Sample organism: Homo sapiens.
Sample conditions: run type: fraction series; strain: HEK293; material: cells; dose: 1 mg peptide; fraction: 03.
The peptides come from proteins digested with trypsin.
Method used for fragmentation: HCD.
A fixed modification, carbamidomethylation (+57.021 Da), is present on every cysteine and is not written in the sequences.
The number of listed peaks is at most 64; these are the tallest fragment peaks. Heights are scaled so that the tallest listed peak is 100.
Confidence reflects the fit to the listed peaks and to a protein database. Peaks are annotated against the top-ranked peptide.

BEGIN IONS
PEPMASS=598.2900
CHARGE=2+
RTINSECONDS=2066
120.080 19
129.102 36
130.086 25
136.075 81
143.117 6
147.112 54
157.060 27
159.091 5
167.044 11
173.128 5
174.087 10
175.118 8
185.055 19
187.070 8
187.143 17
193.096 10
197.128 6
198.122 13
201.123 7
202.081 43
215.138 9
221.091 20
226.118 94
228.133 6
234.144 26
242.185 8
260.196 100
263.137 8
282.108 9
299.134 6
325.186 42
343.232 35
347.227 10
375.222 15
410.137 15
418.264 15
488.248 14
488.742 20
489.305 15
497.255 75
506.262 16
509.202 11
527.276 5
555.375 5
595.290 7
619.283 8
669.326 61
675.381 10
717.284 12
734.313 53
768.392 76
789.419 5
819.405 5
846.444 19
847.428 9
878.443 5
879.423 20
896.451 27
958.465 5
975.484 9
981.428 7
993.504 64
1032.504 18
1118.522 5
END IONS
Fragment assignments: y1 (147.112), y2 (260.196), y3 (375.222), y4 (506.262), y5 (669.326), y6 (768.392), y7 (896.451), y8 (993.504), y8 2+ (497.255), b2 (202.081), b3 (299.134), y1-H2O (129.102), y1-NH3 (130.086), y2-H2O (242.185), y4-H2O (488.248), y7-H2O (878.443), y7-NH3 (879.423), y8-H2O (975.484), y8-NH3 2+ (488.742), b2-NH3 (185.055), b3-NH3 (282.108), a2 (174.087), int PQ-CO (198.122), int PQ (226.118), int QV (228.133), int VY (263.137), int PQV (325.186), int YMD (410.137), int VYMD (509.202), int PQVYMD (734.313), Y immonium (136.075)
Best candidate: SNPQVYMDIK at M+1
Confidence: 90%
Competing matches: none found
Bonds covered: 8 of 9
Protein: Peptidyl-prolyl cis-trans isomerase E (PPIE, Q9UNP9)
Residues: 138-147
Neutral mass: 1194.565 Da (M+1 peak)
Residues the ladder does not order: S1-N2